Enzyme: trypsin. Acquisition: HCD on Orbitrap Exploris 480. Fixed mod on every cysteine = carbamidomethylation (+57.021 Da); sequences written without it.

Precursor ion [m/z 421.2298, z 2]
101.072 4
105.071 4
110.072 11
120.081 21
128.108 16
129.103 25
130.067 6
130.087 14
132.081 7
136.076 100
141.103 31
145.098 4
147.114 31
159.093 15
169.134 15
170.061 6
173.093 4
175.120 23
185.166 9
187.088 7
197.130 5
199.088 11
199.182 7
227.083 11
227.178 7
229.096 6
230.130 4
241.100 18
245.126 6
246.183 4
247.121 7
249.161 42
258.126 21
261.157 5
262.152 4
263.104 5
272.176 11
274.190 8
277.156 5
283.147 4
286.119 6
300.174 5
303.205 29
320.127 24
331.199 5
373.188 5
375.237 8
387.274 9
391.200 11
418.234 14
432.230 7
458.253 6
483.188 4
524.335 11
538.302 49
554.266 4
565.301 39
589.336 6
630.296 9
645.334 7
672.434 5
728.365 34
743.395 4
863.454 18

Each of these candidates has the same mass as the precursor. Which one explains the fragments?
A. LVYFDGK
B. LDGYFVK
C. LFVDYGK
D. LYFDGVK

LYFDGVK, choice D. Matched b and y ions stand at 2 for A, 3 for B, 3 for C and 7 for D.

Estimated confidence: 99%
Assignments: Imm-F = 120.08, y1-H2O+ = 129.10, y1-NH3+ = 130.09, Imm-Y = 136.08, y1+ = 147.11, y2+ = 246.18, a2+ = 249.16, b2+ = 277.16, y3+ = 303.21, int(FDG) = 320.13, y4+ = 418.23, int(YFDG) = 483.19, y5+ = 565.30, y6+ = 728.37